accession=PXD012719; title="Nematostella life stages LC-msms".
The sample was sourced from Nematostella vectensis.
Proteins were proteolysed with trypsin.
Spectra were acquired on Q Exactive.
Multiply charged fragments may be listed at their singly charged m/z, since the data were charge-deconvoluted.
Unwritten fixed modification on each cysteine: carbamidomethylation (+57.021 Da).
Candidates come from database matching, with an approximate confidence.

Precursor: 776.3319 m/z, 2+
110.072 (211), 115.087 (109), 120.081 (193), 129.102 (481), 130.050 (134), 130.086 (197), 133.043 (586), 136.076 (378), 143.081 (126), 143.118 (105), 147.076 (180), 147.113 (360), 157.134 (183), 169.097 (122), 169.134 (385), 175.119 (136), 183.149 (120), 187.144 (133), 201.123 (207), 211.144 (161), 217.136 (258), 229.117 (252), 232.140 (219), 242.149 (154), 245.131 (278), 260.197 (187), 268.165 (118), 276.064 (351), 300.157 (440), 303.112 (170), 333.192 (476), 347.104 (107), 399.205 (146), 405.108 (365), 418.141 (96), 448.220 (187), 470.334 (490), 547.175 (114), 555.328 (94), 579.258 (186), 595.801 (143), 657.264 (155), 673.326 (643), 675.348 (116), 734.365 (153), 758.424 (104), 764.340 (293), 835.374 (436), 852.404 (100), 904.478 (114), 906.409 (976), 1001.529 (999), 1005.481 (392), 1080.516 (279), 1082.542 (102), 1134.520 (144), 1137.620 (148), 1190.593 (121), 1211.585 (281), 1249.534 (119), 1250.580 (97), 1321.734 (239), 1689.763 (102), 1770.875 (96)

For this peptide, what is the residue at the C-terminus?
K, that is, lysine.

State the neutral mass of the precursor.
M = (m/z − 1.00728) × 2 = 1550.649 Da.

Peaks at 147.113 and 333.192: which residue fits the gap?
They sit 186.079 apart, and that matches tryptophan (W) (residue mass 186.079).

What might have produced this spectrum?
AACDEVAANAMDWK (prob. 99%)

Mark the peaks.
906.409 y8, 133.043 imm. C(cam), 129.102 y1-H2O, 333.192 y2, 300.157 internal-EVA, 835.374 y7, 1005.481 y9, 405.108 internal-CDE, 147.113 y1, 764.340 y6, 130.086 y1-NH3, 448.220 y3, 579.258 y4, 303.112 b3, 242.149 internal-VAA, 1134.520 y10, 143.081 b2, 547.175 b5, 115.087 a2, 347.104 internal-ACD, 418.141 b4

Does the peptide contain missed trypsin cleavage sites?
Zero missed sites.

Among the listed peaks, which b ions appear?
b2, b3, b4 and b5.

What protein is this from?
EF-hand domain-containing protein (NEMVEDRAFT_v1g240186, A7RRJ6), residues 177 to 190.

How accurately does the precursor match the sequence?
The error is -0.1 ppm, given a calculated m/z of 776.3320.